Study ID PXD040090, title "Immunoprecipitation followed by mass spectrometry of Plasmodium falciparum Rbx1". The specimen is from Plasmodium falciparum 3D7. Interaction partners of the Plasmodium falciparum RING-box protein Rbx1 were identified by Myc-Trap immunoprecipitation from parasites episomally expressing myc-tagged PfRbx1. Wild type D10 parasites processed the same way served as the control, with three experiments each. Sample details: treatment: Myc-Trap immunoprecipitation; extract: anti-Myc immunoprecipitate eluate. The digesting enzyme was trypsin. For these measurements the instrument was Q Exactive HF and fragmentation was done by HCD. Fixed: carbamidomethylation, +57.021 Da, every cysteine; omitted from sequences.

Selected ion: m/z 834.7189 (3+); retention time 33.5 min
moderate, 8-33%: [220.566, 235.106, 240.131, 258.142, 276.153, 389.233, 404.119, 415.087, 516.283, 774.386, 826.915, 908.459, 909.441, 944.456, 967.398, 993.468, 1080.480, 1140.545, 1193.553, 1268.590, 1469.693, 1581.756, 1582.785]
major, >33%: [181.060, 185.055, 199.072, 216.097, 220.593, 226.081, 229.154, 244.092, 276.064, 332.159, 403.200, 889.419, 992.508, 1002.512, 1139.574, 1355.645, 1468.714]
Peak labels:
- y2 +EK, 276.15
- y3 +L, 389.23
- y7, 774.39
- y8 +D, 889.42
- y9 +I, 1002.51
- y10 +H, 1139.57
- y11 +E, 1268.59
- y12 +S, 1355.65
- y13 +L, 1468.71
- y15(2+) +AL, 826.92
- y16(2+) +Y, 908.46
- y18(2+) +PA, 992.51
- b2 +NE, 244.09
- b3 +C, 404.12
- y2-H2O, 258.14
- b2-H2O, 226.08
- a2, 216.10
- int. AY, 235.11
- int. CD, 276.06
- int. PAY, 332.16
Leading candidate: NECDPAYALLSEHIDAENALEK
Confidence: 0.99
Alternative assignments: none close
Formula: C106H164N28O40S; Calculated mass: 2501.1380 Da; Backbone bonds with an ion: 14 of 21; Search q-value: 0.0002; Taxon: Plasmodium falciparum